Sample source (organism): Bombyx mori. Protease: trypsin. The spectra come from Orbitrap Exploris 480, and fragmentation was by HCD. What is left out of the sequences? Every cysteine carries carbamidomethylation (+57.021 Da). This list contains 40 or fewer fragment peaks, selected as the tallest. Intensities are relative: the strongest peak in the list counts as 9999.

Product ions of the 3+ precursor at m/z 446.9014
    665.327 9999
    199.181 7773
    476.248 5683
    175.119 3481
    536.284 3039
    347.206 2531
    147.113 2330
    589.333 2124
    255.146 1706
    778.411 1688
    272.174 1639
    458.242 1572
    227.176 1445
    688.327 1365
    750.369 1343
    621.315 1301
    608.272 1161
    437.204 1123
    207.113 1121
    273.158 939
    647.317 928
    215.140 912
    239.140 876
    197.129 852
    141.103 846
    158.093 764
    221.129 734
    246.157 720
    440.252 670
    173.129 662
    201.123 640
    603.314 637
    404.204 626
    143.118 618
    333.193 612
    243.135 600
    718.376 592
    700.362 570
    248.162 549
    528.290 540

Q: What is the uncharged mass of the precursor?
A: It comes to 1337.682 Da, via (m/z − 1.00728) × 3.

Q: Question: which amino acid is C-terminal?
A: Residue: arginine (R).

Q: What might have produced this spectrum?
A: KLDTYEIETAR
Chance of being right: 0.99

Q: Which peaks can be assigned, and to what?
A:
y4	476.248
y1	175.119
y3	347.206
y5	589.333
y4-18	458.242
b6	750.369
y1-17	158.093
y2	246.157
b4-18	440.252
b5-18	603.314
y10^3+	404.204
y6	718.376
y6-18	700.362